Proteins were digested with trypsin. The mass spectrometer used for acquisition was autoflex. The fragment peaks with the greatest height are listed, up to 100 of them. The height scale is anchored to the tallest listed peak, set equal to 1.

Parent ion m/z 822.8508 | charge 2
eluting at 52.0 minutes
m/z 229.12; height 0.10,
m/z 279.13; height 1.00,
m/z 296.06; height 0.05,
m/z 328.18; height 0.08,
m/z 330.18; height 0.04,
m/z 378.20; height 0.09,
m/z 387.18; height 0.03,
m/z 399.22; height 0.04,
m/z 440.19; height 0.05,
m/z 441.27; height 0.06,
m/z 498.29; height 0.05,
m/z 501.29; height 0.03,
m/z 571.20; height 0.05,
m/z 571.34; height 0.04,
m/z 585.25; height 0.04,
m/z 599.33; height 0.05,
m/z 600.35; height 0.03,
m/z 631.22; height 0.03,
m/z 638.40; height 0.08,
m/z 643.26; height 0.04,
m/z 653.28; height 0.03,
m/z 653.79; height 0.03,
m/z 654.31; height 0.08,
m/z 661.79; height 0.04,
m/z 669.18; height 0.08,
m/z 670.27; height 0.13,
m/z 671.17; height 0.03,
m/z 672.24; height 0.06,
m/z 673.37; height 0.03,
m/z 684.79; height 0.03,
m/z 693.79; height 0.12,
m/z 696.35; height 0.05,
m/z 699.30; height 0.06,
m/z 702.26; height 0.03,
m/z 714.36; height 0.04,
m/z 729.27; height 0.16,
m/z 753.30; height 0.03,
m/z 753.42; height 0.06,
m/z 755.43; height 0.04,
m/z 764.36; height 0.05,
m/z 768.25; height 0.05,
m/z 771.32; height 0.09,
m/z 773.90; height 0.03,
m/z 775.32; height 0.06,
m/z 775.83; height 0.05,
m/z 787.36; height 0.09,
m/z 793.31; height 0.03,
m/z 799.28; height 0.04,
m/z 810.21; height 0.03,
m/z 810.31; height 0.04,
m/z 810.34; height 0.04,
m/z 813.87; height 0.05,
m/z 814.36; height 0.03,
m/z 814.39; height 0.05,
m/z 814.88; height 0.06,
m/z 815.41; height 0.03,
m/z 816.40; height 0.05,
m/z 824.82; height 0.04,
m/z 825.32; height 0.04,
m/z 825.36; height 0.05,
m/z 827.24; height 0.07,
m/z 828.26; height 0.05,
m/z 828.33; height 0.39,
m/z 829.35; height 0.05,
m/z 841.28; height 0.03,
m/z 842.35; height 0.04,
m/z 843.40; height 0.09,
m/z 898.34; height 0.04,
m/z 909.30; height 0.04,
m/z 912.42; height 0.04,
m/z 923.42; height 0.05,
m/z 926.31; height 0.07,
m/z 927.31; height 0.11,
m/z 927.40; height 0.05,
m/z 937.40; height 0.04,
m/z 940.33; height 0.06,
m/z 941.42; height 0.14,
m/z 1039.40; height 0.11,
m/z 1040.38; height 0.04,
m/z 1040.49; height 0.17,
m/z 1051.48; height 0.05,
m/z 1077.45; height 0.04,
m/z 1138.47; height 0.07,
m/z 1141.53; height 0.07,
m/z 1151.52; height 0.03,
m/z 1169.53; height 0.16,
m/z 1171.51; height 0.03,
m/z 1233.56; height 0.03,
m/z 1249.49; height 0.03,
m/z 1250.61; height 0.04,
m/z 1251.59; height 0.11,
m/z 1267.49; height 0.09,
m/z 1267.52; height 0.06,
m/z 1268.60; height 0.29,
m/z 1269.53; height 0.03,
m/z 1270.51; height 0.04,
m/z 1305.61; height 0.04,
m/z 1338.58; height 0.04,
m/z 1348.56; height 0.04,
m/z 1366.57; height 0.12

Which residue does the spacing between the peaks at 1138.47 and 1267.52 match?
The spacing comes out at 129.05. That corresponds to glutamate (E), residue mass 129.04.

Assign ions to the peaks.
279.13 = y2 | 378.20 = y3 | 229.12 = b2 | 328.18 = b3 | 441.27 = b4 | 498.29 = b5 | 599.33 = b6 | 714.36 = b7 | 843.40 = b8 | 1138.47 = b10 | 1267.52 = b11 | 1366.57 = b12 | 696.35 = b7-H2O | 912.42 = b9-H3PO4 | 1040.49 = b10-H3PO4 | 1169.53 = b11-H3PO4 | 1249.49 = b11-H2O | 1268.60 = b12-H3PO4 | 1348.56 = b12-H2O | 815.41 = a8 | 1338.58 = a12 | 387.18 = internal-IGTD | 399.22 = internal-EVIG

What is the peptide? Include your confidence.
1. VEVIGTDES(ph)QEVPY | 99%

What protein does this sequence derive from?
Mucin-5AC (MUC5AC, P98088), residues 980 to 993.